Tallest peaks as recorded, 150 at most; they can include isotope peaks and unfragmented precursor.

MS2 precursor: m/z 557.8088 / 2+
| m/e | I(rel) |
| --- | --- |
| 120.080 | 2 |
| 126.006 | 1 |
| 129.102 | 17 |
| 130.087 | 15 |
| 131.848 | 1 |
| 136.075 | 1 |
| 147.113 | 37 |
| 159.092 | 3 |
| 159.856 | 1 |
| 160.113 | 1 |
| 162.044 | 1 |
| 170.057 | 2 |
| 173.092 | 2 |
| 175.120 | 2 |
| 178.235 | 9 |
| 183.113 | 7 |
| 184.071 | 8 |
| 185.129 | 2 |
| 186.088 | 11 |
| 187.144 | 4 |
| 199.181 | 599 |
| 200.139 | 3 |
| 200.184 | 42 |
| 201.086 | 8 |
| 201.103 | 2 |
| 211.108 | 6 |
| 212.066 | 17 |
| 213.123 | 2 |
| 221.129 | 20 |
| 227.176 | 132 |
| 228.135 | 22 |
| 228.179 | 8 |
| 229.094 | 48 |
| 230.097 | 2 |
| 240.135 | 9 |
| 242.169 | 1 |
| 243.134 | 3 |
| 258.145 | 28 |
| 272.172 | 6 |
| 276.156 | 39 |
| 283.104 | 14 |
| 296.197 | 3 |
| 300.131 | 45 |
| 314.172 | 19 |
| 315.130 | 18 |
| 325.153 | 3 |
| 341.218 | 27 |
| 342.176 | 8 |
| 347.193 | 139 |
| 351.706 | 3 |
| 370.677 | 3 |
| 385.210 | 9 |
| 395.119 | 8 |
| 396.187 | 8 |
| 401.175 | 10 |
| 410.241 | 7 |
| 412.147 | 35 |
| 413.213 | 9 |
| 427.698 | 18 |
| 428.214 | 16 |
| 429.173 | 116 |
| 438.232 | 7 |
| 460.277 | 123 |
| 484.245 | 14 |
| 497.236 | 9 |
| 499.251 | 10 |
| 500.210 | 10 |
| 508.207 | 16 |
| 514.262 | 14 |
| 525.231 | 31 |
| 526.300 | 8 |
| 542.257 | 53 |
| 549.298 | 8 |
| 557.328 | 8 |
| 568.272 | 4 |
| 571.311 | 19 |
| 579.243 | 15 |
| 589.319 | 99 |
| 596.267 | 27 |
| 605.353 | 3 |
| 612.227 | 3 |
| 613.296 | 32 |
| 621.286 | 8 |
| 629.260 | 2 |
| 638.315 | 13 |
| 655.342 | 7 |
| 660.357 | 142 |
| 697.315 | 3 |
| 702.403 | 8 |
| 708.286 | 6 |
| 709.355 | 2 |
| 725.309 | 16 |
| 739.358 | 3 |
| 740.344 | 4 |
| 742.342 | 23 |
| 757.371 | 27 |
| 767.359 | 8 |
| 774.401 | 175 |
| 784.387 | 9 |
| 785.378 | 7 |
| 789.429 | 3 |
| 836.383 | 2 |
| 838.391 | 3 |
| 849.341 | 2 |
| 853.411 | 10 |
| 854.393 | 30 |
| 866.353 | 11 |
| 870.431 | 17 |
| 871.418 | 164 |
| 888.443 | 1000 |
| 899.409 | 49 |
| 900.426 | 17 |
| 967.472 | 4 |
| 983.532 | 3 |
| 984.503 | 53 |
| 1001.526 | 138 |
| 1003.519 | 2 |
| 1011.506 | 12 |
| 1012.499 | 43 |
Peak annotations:
129.102: y1-H2O
130.087: y1-NH3
147.113: y1
173.092: AE-CO internal
185.129: IA internal
186.088: NA internal
199.181: a2
200.139: IN-CO internal
200.184: a2 isotope
201.086: AE internal
227.176: b2
228.135: IN internal
228.179: b2 isotope
229.094: NN internal
230.097: NN internal isotope
243.134: EI internal
258.145: y2-H2O
276.156: y2
300.131: NNA internal
314.172: AEI internal
315.130: NAE internal
341.218: b3
342.176: INN internal
347.193: y3
385.210: AEIA internal
413.213: INNA internal
428.214: NAEI internal
429.173: NNAE internal
438.232: b4-NH3
460.277: y4
526.300: b5
549.298: p-NH3++
571.311: y5-H2O
589.319: y5
638.315: b6-NH3
655.342: b6
660.357: y6
757.371: y7-NH3
774.401: y7
870.431: y8-H2O
871.418: y8-NH3
888.443: y8
984.503: y9-NH3
1001.526: y9
ID: LINNAEIAEK
Estimated confidence: tentative, 60%
Lower-ranked matches: ILNNAEIAEK, tentative, 40%
Leucine and isoleucine cannot be told apart here.
Observed mass: 1113.603 Da

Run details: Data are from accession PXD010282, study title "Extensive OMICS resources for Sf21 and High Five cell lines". Species in the dataset: Spodoptera frugiperda and Trichoplusia ni. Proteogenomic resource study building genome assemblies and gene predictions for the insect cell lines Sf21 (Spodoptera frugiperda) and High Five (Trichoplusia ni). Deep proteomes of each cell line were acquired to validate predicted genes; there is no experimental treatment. Recorded for this sample: strain: High Five; material: cells; extract: tryptic peptides, high pH reversed-phase prefractionated; method: MaxQuant Andromeda peak list, HCD FTMS. Proteins were cut into peptides with trypsin. Fragment peaks have been charge-reduced to 1+ wherever their charge could be determined.